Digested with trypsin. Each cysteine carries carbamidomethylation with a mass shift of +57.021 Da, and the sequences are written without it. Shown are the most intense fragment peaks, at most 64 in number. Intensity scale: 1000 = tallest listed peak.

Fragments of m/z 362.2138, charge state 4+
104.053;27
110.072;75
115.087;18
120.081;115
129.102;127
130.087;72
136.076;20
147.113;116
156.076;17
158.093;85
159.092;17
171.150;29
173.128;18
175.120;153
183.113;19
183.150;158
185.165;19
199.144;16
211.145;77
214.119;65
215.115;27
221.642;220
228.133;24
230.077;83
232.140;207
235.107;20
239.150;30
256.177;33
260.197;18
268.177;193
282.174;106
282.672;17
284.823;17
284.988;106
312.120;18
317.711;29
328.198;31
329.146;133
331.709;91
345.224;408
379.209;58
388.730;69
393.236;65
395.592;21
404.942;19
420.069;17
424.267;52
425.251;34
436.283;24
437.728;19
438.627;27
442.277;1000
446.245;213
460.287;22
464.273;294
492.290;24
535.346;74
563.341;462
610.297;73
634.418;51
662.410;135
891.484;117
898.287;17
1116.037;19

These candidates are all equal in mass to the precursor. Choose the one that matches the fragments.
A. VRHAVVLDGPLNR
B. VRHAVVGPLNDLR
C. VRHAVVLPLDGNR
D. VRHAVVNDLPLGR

Pick D, VRHAVVNDLPLGR. Matched b and y ions per candidate: 8 for A, 8 for B, 8 for C and 15 for D.

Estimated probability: 0.99
Annotation: 175.120 [y1] | 232.140 [y2] | 345.224 [y3] | 442.277 [y4] | 221.642 [y4^2] | 256.177 [b2] | 393.236 [b3] | 464.273 [b4] | 563.341 [b5] | 282.174 [b5^2] | 662.410 [b6] | 331.709 [b6^2] | 388.730 [b7^2] | 891.484 [b8] | 446.245 [b8^2] | 158.093 [y1-17] | 215.115 [y2-17] | 328.198 [y3-17] | 424.267 [y4-18] | 425.251 [y4-17] | 239.150 [b2-17] | 120.081 [b2-17^2] | 437.728 [b8-17^2] | 535.346 [a5] | 634.418 [a6] | 171.150 [internal-VV-28] | 183.150 [internal-LP-28] | 199.144 [internal-VV] | 211.145 [internal-LP] | 214.119 [internal-VN] | 230.077 [internal-ND] | 329.146 [internal-VND] | 110.072 [imm(H)]